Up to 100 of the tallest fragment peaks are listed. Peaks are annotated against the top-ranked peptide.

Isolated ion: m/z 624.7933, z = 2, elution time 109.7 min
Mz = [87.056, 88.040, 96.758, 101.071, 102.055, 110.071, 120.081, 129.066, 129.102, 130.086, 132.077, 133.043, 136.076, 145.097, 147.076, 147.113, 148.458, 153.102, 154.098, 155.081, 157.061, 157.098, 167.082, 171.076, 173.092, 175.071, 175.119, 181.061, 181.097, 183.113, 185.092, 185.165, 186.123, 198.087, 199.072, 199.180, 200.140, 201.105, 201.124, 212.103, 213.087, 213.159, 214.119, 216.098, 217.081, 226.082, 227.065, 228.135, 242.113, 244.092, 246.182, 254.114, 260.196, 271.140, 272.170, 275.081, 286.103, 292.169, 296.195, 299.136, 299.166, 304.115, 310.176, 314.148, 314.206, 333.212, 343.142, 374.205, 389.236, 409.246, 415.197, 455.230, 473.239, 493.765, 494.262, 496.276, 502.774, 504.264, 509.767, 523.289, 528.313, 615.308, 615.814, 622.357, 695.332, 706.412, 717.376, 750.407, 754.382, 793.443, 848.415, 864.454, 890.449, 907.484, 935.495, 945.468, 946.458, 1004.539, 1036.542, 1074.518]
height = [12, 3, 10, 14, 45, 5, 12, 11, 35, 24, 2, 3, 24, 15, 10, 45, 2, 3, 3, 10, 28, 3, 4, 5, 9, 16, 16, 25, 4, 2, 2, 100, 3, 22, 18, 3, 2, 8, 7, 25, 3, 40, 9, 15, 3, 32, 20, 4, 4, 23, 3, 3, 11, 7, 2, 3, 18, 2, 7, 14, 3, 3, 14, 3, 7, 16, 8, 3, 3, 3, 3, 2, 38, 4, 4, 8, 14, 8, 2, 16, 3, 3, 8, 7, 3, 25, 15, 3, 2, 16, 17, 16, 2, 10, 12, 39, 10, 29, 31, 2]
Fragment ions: 147.113 [y(1) +K] | 260.196 [y(2) +I] | 389.236 [y(3) +E] | 504.264 [y(4) +D] | 717.376 [y(6) +NV] | 848.415 [y(7) +M] | 945.468 [y(8) +P] | 473.239 [y(8) 2+] | 1074.518 [y(9) +E] | 175.071 [b(2) +SS] | 304.115 [b(3) +E] | 129.102 [y(1)-H2O] | 130.086 [y(1)-NH3] | 157.061 [b(2)-H2O] | 286.103 [b(3)-H2O] | 147.076 [a(2)] | 343.142 [int PMN] | 87.056 [Imm-N] | 88.040 [Imm-D] | 102.055 [Imm-E]
Best candidate: SSEPMNVDEIK (confidence 99%)
Chemical formula: C51H85N13O21S | Calculated monoisotopic mass: 1247.5704 Da | Matched intensity: 31% | Cleavages seen: 8 of 10 | Protein match: Nucleophosmin (TRIADDRAFT_58657, B3S3B2) | Measured neutral mass: 1247.572 Da
Apparently also in the isolation window: LVTANQVNVYK, charge 2, m/z 624.85; its peaks: 213.159 [b(2)] | 310.176 [y(2)] | 314.206 [b(3)] | 409.246 [y(3)] | 523.289 [y(4)] | 622.357 [y(5)] | 750.407 [y(6)] | 864.454 [y(7)] | 935.495 [y(8)] | 1036.542 [y(9)]

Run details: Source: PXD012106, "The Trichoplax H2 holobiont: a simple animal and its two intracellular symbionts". The sample was sourced from Trichoplax sp. H2. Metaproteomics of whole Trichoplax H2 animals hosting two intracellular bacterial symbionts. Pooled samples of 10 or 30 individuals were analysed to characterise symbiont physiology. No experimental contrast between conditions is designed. Enzymatic digestion was performed using trypsin. Fragmentation was carried out by HCD, with Q Exactive as the instrument.